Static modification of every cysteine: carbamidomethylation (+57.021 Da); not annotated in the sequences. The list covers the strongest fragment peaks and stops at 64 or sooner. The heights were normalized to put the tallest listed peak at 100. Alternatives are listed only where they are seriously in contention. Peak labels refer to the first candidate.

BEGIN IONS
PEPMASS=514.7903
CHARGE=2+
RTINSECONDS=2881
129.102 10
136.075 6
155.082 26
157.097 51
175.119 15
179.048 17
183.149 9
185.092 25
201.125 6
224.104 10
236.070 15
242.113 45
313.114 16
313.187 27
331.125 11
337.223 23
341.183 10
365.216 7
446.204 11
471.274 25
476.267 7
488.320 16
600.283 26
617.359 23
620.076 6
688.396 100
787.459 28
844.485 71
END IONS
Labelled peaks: 175.119: y1 +R, 488.320: y4 +LSL, 617.359: y5 +E, 688.396: y6 +A, 787.459: y7 +V, 844.485: y8 +G, 471.274: y9 2+ +P, 185.092: b2 +SP, 242.113: b3 +G, 341.183: b4 +V, 224.104: b3-H2O, 157.097: a2, 313.187: a4, 155.082: int(PG)
Likeliest peptide: SPGVAELSLR
Est. probability: 0.99
Modified residues: none; Matched intensity: 74%; From protein: Solute carrier family 22 member 2 (SLC22A2, O15244); Residues: 53-62; Species: Homo sapiens; Order taken from the database: L7-L9

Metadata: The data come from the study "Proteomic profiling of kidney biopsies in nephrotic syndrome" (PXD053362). The biological material was derived from Homo sapiens. Recorded for this sample: material: laser-microdissected kidney biopsy tissue (FFPE); clinical group: idiopathic nephrotic syndrome. Digested with trypsin. Peptides were fragmented with HCD and the spectra were recorded on Orbitrap Exploris 480.